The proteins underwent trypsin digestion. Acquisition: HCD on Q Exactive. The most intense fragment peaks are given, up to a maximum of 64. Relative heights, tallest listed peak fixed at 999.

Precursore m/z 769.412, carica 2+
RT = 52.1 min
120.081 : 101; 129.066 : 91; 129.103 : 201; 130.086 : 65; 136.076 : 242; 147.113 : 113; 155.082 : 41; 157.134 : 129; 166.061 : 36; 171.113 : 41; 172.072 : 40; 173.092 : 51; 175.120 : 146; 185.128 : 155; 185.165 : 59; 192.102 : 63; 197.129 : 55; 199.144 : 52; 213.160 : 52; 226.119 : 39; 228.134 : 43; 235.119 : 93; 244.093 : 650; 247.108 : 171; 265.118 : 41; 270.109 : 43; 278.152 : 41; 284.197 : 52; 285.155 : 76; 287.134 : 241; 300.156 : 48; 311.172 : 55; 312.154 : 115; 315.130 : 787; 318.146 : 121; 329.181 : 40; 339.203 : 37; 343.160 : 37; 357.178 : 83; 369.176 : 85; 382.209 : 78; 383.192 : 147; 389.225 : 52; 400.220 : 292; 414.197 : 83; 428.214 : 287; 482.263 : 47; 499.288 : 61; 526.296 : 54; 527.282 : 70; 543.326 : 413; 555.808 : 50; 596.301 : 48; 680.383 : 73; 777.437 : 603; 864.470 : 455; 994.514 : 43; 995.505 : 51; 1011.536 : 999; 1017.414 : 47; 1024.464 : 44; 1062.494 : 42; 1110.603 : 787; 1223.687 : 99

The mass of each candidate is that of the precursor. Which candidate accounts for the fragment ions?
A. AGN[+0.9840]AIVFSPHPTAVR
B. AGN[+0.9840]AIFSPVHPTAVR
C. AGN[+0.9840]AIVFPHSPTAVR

Answer: A
Matched fragment ions of the b and y series: 15 for A, 12 for B and 13 for C.

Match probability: 0.98
Peak labels:
- 1011.536: y9
- 315.130: b4
- 1110.603: y10
- 244.093: b3
- 777.437: y7
- 864.470: y8
- 543.326: y5
- 400.220: a5
- 428.214: b5
- 287.134: a4
- 185.128: internal-AI
- 175.120: y1
- 157.134: internal-AI-CO
- 120.081: imm. F
- 1223.687: y11
- 235.119: internal-PH
- 129.066: b2
- 357.178: internal-GN[+0.9840]AI
- 680.383: y6
- 527.282: b6
- 499.288: a6
- 185.165: internal-IV-CO
- 526.296: y5-NH3
- 213.160: internal-IV
- 389.225: y7^2
- 284.197: internal-AIV
- 173.092: internal-TA
- 555.808: y10^2
- 300.156: internal-N[+0.9840]AI
- 994.514: y9-NH3
- 171.113: internal-AV
- 155.082: internal-TA-H2O